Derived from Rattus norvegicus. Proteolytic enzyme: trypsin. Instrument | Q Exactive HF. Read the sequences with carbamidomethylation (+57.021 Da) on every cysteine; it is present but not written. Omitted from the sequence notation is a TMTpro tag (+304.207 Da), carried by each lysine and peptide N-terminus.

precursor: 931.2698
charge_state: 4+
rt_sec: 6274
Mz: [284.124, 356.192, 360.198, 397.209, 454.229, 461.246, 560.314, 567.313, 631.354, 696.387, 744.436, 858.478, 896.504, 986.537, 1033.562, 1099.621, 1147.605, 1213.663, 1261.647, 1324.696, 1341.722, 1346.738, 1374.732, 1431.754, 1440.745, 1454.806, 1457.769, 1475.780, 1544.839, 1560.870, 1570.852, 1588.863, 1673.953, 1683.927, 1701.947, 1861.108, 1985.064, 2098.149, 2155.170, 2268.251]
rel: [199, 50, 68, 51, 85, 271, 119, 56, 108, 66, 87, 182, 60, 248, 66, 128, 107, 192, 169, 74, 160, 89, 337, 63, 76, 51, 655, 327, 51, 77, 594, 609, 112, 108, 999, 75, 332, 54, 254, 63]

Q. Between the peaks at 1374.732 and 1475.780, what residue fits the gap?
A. The distance between the peaks is 101.048, which fits the residue mass of threonine (T), 101.048.

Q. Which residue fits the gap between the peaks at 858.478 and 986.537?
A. Difference 128.059, in line with glutamine (Q) (residue mass 128.059).

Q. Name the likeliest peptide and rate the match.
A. YLDLSHNNLTLLPADIGLLQNLQNLAVTANR (0.99)

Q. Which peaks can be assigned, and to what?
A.
ion	m/z
PAD internal	284.124
LQN internal	356.192
y(3)	360.198
LPAD internal	397.209
PADIG internal	454.229
y(4)	461.246
y(5)	560.314
PADIGL internal	567.313
y(6)	631.354
b(3)	696.387
y(7)	744.436
y(8)	858.478
b(5)	896.504
y(9)	986.537
b(6)	1033.562
y(10)	1099.621
b(7)	1147.605
y(11)	1213.663
b(8)	1261.647
y(12)-NH3	1324.696
y(12)	1341.722
a(9)	1346.738
b(9)	1374.732
y(13)	1454.806
b(10)-H2O	1457.769
b(10)	1475.780
a(11)	1560.870
b(11)-H2O	1570.852
b(11)	1588.863
a(12)	1673.953
b(12)-H2O	1683.927
b(12)	1701.947
b(15)	1985.064
b(16)	2098.149
b(17)	2155.170
b(18)	2268.251

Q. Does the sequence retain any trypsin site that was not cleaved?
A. Count: 0.

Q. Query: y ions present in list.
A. y3, y4, y5, y6, y7, y8, y9, y10, y11, y12 and y13.